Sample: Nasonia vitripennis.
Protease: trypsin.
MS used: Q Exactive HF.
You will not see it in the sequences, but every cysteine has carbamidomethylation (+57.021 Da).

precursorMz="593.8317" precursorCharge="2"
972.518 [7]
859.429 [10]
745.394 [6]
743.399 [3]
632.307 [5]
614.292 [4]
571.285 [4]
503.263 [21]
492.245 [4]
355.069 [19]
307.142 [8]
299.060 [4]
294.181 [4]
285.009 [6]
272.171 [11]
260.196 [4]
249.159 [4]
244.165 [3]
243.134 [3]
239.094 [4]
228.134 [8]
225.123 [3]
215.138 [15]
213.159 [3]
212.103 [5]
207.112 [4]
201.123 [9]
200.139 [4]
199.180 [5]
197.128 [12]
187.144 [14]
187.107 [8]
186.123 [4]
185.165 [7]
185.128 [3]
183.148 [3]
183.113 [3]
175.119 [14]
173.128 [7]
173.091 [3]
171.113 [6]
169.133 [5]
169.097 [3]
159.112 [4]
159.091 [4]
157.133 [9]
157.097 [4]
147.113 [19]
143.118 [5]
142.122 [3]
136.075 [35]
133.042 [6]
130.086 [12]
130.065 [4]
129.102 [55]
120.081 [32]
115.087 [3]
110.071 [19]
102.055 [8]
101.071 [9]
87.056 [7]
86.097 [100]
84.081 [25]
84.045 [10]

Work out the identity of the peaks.
147.113 (y1); 307.142 (y2); 503.263 (y4); 632.307 (y5); 745.394 (y6); 859.429 (y7); 972.518 (y8); 215.138 (b2); 129.102 (y1-18); 130.086 (y1-17); 614.292 (y5-18); 197.128 (b2-18); 187.144 (a2); 84.045 (E-18 immonium); 84.081 (K-17 immonium); 86.097 (L/I immonium); 87.056 (N immonium); 102.055 (E immonium); 133.042 (C(cam) immonium)

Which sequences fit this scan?
LTLNLEPVCK
How sure: 0.99

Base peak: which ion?
m/z 86.097 represents L/I immonium, namely the immonium ion of leucine or isoleucine.

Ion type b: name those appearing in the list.
b2.